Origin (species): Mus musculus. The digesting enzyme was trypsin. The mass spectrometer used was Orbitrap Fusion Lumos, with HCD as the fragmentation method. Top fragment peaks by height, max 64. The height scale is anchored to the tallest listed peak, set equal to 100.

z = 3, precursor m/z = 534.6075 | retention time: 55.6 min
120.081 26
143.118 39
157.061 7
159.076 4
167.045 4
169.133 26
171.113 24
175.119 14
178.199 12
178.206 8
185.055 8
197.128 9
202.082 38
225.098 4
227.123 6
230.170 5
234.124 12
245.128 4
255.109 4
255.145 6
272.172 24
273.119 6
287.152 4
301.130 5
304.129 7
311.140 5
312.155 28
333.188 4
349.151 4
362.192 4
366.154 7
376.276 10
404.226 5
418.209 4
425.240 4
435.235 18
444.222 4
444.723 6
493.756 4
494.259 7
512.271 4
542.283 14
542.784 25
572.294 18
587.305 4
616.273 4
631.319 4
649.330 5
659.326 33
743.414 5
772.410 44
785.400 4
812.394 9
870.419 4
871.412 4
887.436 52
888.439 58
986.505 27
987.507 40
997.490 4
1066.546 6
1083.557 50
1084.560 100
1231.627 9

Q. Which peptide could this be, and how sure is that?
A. VASNFPVDLSHYPR (confidence 99%)

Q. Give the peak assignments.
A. 888.439 y7 13C, 887.436 y7, 1083.557 y9, 772.410 y6, 143.118 a2, 202.082 int(SN), 659.326 y5, 312.155 int(PVD), 986.505 y8, 169.133 int(PV-CO), 120.081 imm(F), 171.113 b2, 272.172 y2, 572.294 y4, 435.235 y3, 175.119 y1, 542.283 y9++, 812.394 b8-H2O, 197.128 int(PV), 273.119 int(ASN), 255.145 y2-NH3, 301.130 int(HY), 649.330 int(PVDLSH), 159.076 int(AS), 493.756 y8++, 225.098 int(SH), 255.109 int(ASN-H2O), 418.209 y3-NH3, 349.151 int(SNF), 444.222 y7++, 245.128 int(FP), 512.271 int(PVDLS), 425.240 int(PVDL)

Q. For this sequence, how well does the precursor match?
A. The theoretical m/z is 534.6072, which gives an error of +0.5 ppm.

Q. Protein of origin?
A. Apolipoprotein B-100 (Apob, E9Q414), residues 1189 to 1202.

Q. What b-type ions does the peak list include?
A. b2.

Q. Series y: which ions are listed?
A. y1, y2, y3, y4, y5, y6, y7, y8 and y9.